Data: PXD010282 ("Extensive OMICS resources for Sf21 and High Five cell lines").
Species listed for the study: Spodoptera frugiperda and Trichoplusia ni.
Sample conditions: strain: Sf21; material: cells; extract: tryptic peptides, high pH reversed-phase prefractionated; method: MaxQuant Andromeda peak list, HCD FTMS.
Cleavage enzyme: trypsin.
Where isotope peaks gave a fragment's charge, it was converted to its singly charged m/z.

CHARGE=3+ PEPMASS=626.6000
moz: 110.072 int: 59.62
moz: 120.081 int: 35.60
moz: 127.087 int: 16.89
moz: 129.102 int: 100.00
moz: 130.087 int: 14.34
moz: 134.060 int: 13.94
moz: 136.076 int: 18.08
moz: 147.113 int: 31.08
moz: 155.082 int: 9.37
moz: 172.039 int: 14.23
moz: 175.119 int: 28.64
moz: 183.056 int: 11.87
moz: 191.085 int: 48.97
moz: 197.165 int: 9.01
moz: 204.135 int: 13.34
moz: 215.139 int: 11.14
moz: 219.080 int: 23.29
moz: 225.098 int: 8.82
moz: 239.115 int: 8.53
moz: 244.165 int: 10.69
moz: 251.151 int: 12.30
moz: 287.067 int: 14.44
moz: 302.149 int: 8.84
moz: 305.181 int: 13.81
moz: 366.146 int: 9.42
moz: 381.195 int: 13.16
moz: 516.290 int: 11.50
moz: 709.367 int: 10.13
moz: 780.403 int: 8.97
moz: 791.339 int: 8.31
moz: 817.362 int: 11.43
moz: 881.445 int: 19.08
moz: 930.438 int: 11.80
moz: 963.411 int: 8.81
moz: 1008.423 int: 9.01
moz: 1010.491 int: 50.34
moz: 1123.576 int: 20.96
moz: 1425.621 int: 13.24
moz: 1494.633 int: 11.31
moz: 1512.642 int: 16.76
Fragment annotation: 147.113 [y1 +K], 204.135 [y2 +G], 305.181 [y3 +T], 817.362 [y8], 930.438 [y9 +L], 1425.621 [y14], 1512.642 [y15 +S], 219.080 [b2 +M[+15.9949]A], 366.146 [b3 +F], 129.102 [y1-H2O], 130.087 [y1-NH3], 1494.633 [y15-H2O], 155.082 [b2-CH4SO], 302.149 [b3-CH4SO], 191.085 [a2], 239.115 [internal HT], 251.151 [internal HL], 110.072 [immonium H], 120.081 [immonium F]
Suggested sequence: M[+15.9949]AFSGDGEHLC[+57.0215]TGGHTGK
Match confidence: 90%
Modified residues: oxidation on M1 and carbamidomethylation on C11 | Elemental formula: C76H116N24O28S2 | Precursor error: -2.7 ppm | Share of listed intensity explained: 59% | Bonds covered: 8 of 17 | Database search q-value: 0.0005